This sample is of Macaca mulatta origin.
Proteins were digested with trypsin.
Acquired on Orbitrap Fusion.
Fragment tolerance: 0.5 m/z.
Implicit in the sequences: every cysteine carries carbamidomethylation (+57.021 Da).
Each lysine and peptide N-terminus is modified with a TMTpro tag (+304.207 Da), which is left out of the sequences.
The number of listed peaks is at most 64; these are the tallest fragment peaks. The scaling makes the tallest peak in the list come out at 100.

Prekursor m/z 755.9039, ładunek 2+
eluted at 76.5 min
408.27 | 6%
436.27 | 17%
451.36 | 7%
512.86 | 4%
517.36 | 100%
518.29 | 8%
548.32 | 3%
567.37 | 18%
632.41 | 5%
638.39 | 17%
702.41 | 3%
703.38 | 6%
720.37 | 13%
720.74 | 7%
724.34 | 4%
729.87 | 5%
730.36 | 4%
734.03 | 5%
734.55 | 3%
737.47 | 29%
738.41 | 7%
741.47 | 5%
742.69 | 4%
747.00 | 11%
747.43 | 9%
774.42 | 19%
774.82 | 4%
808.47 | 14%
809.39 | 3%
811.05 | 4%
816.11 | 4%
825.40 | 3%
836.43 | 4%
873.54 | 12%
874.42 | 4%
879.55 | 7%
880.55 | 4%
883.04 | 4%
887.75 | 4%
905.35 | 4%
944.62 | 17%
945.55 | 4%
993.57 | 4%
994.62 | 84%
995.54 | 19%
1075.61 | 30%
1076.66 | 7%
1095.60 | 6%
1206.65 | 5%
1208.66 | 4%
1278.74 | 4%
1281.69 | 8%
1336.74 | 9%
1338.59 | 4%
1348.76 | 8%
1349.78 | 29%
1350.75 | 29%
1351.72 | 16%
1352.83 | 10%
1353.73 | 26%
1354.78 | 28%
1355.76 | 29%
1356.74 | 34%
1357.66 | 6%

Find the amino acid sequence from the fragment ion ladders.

Taking the precursor at m/z 755.9039 with its charge of 2+, we get a neutral mass of 1509.793 Da.

y series, read from the C-terminus, beginning at water plus a proton (19.018):
y(n) 517.36: +498.34 = a gap, not read here
y(n) 632.41: +115.05 = D
y(n) 703.38: +70.97 = A
y(n) 774.42: +71.04 = A
y(n) 873.54: +99.12 = V
y(n) 944.62: +71.08 = A
y(n) 1075.61: +130.99 = M
The gap from the last y ion to the whole peptide (MH+) is 435.19, which corresponds to M with the terminal +304.21

b series, read from the N-terminus, beginning at a proton (1.007):
b1 436.27: +435.26 = M with the terminal +304.21
b2 567.37: +131.10 = M
b3 638.39: +71.02 = A
b4 737.47: +99.08 = V
b5 808.47: +71.00 = A
b6 879.55: +71.08 = A
b7 994.62: +115.07 = D
b8 1095.60: +100.98 = T
b9 1208.66: +113.06 = L/I
b10 1336.74: +128.08 = Q
Gap from the last b ion to MH+ - H2O: 156.05 = R

Peptide matched to the spectrum: MMAVAADTLQR, computed mass 1509.797 Da. The ladders do not distinguish L from I.

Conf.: almost certain
Matched peaks: 408.27 -> a1, 436.27 -> b1, 517.36 -> y4, 518.29 -> y4 13C, 567.37 -> b2, 632.41 -> y5, 638.39 -> b3, 703.38 -> y6, 737.47 -> b4, 738.41 -> b4 13C, 747.00 -> precursor-H2O²⁺, 774.42 -> y7, 808.47 -> b5, 809.39 -> b5 13C, 873.54 -> y8, 874.42 -> y8 13C, 879.55 -> b6, 880.55 -> b6 13C, 944.62 -> y9, 945.55 -> y9 13C, 994.62 -> b7, 995.54 -> b7 13C, 1075.61 -> y10, 1076.66 -> y10 13C, 1095.60 -> b8, 1208.66 -> b9, 1336.74 -> b10